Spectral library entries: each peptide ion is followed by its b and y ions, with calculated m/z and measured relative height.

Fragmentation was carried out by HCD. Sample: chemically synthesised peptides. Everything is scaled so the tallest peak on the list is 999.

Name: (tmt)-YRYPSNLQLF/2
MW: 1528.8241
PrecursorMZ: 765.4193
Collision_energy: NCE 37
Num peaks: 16
166.086 110 y(1)
279.170 60 y(2)
393.234 30 b(1)
448.745 40 b(5)^2
505.766 420 b(6)^2
549.335 90 b(2)
562.309 240 b(7)^2
626.338 999 b(8)^2
682.880 120 b(9)^2
712.398 40 b(3)
896.483 40 b(5)
981.504 10 y(8)
1010.526 280 b(6)
1123.610 180 b(7)
1137.605 20 y(9)
1251.668 170 b(8)

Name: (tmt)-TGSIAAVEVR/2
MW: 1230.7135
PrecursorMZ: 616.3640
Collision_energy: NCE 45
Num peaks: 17
175.119 819 y(1)
274.187 999 y(2)
331.218 110 b(1)
388.239 90 b(2)
403.230 60 y(3)
475.271 350 b(3)
502.298 30 y(4)
573.336 50 y(5)
588.355 380 b(4)
644.373 90 y(6)
659.393 579 b(5)
730.430 500 b(6)
757.457 30 y(7)
829.498 100 b(7)
844.489 30 y(8)
901.510 70 y(9)
958.541 60 b(8)

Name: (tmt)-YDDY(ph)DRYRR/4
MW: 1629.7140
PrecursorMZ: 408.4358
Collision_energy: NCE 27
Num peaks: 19
175.119 80 y(1)
217.466 539 y(4)^3
247.645 60 y(3)^2
255.809 90 y(5)^3
325.696 90 y(4)^2
336.819 999 y(6)^3
375.161 529 y(7)^3
383.209 60 y(5)^2
393.234 160 b(1)
413.503 30 y(8)^3
486.208 80 b(8)^3
504.724 90 y(6)^2
508.260 360 b(2)
562.238 90 y(7)^2
569.226 20 b(6)^2
619.751 90 y(8)^2
623.287 410 b(3)
866.317 20 b(4)
981.344 100 b(5)

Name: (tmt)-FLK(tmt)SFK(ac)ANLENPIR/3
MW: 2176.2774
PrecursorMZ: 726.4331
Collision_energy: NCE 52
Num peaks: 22
175.119 999 y(1)
288.203 40 y(2)
377.239 819 b(1)
385.256 390 y(3)
424.294 110 b(3)^2
467.810 190 b(4)^2
490.323 340 b(2)
499.299 320 y(4)
541.344 160 b(5)^2
626.397 300 b(6)^2
628.341 70 y(5)
661.915 90 b(7)^2
718.937 180 b(8)^2
741.425 50 y(6)
847.581 50 b(3)
855.468 40 y(7)
926.505 90 y(8)
934.613 40 b(4)
1081.681 30 b(5)
1096.611 50 y(9)
1243.679 30 y(10)
1330.711 40 y(11)

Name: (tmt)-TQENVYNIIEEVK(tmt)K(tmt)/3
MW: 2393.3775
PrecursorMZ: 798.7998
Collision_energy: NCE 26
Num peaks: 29
331.218 310 b(1)
367.270 230 y(2)^2
376.276 829 y(1)
416.805 809 y(3)^2
459.276 90 b(2)
481.326 999 y(4)^2
545.847 370 y(5)^2
588.319 360 b(3)
602.389 500 y(6)^2
658.931 150 y(7)^2
702.362 160 b(4)
715.953 260 y(8)^2
733.534 599 y(2)
801.430 460 b(5)
832.602 230 y(3)
904.040 619 y(11)^2
961.645 310 y(4)
964.494 170 b(6)
968.561 290 y(12)^2
1010.062 949 b(13)^2
1032.591 450 y(13)^2
1078.537 400 b(7)
1090.687 490 y(5)
1191.621 270 b(8)
1203.771 220 y(6)
1304.705 120 b(9)
1430.898 80 y(8)
1433.747 140 b(10)
1562.790 160 b(11)

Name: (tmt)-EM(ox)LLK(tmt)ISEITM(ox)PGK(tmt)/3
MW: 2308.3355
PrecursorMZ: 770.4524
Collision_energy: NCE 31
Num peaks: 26
265.679 51 y(3)^2
339.196 26 y(4)^2
359.213 128 b(1)
376.276 128 y(1)
433.297 51 y(2)
506.248 26 b(2)
530.350 999 y(3)
545.341 154 b(5)^2
601.883 230 b(6)^2
619.332 26 b(3)
645.399 128 b(7)^2
677.385 154 y(4)
709.920 384 b(8)^2
732.416 26 b(4)
766.462 435 b(9)^2
778.433 205 y(5)
789.470 51 y(10)^2
816.986 384 b(10)^2
846.013 51 y(11)^2
890.504 333 b(11)^2
891.517 230 y(6)
902.555 51 y(12)^2
976.072 51 y(13)^2
1020.560 51 y(7)
1107.592 77 y(8)
1220.676 51 y(9)

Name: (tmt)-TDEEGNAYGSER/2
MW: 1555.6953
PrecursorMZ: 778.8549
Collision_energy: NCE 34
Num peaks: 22
175.119 829 y(1)
304.162 80 y(2)
331.218 250 b(1)
391.194 50 y(3)
446.245 999 b(2)
448.215 160 y(4)
575.287 280 b(3)
611.278 100 y(5)
682.315 90 y(6)
704.330 330 b(4)
761.352 220 b(5)
796.358 60 y(7)
853.380 400 y(8)
875.394 320 b(6)
946.432 430 b(7)
982.422 190 y(9)
1109.495 210 b(8)
1111.465 490 y(10)
1166.516 100 b(9)
1226.492 210 y(11)
1253.548 70 b(10)
1382.591 210 b(11)

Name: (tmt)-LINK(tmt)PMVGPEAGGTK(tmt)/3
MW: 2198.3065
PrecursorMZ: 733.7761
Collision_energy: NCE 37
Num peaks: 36
343.254 669 b(1)
376.276 320 y(1)
444.753 80 y(7)^2
456.338 340 b(2)
464.323 739 b(4)^2
477.323 150 y(2)
512.850 110 b(5)^2
534.345 240 y(3)
570.381 260 b(3)
578.370 999 b(6)^2
591.366 609 y(4)
627.904 529 b(7)^2
636.845 30 y(11)^2
656.415 430 b(8)^2
662.403 559 y(5)
704.941 20 b(9)^2
769.462 270 b(10)^2
791.446 140 y(6)
804.981 100 b(11)^2
815.474 110 y(12)^2
833.492 50 b(12)^2
862.003 50 b(13)^2
872.495 150 y(13)^2
888.499 380 y(7)
912.526 50 b(14)^2
927.639 150 b(4)
929.037 150 y(14)^2
945.520 739 y(8)
1024.692 10 b(5)
1044.589 160 y(9)
1155.732 90 b(6)
1175.629 50 y(10)
1254.801 60 b(7)
1272.682 360 y(11)
1311.822 40 b(8)
1537.918 10 b(10)

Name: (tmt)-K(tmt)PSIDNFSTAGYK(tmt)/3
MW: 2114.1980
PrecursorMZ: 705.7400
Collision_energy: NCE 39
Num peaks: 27
270.173 20 y(2)^2
294.218 150 b(1)^2
342.744 10 b(2)^2
376.276 430 y(1)
386.260 150 b(3)^2
442.802 60 b(4)^2
500.316 999 b(5)^2
539.339 170 y(2)
557.337 679 b(6)^2
587.428 370 b(1)
596.361 519 y(3)
630.871 190 b(7)^2
667.398 330 y(4)
674.387 120 b(8)^2
724.911 30 b(9)^2
760.430 10 b(10)^2
768.445 200 y(5)
771.513 20 b(3)
788.940 30 b(11)^2
855.477 190 y(6)
999.624 40 b(5)
1002.546 40 y(7)
1113.667 40 b(6)
1116.589 40 y(8)
1231.616 20 y(9)
1260.735 10 b(7)
1528.785 20 y(12)

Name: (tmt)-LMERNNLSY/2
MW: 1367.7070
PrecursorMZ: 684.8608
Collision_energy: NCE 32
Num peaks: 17
182.081 80 y(1)
269.113 130 y(2)
343.254 140 b(1)
380.223 70 b(4)^2
437.244 50 b(5)^2
474.295 110 b(2)
494.266 190 b(6)^2
550.808 110 b(7)^2
594.324 210 b(8)^2
603.337 999 b(3)
759.438 20 b(4)
766.384 110 y(6)
873.481 10 b(5)
895.427 50 y(7)
987.524 50 b(6)
1026.467 180 y(8)
1100.608 20 b(7)